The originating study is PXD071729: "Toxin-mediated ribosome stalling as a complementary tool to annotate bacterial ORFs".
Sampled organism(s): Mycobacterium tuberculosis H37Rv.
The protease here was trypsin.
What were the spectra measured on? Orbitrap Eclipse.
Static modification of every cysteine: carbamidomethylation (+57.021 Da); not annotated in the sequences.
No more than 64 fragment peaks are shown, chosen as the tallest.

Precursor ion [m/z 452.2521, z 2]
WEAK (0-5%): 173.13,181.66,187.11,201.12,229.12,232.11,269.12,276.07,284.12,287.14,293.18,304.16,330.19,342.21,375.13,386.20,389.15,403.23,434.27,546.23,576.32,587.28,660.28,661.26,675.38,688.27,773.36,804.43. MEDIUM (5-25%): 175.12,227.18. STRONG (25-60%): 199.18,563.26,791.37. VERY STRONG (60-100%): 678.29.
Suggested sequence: VEVMAQVK
ID confidence: 90%
Other contenders: -
Mods: none; Elemental formula: C39H70N10O12S; Mass error: +0.1 ppm; Bonds covered: 3 of 7; Protein's organism: Mycobacterium tuberculosis; Observed mass: 902.490 Da
What each peak is:
  201.12 a2
  229.12 b2
  576.32 y5
  675.38 y6
  804.43 y7
Looks chimeric with: LLDCVER [z=2] - y1 175.12, b2 227.18, y2 304.16, b3 342.21, y3 403.23, y4 563.26, y5 678.29, y6 791.37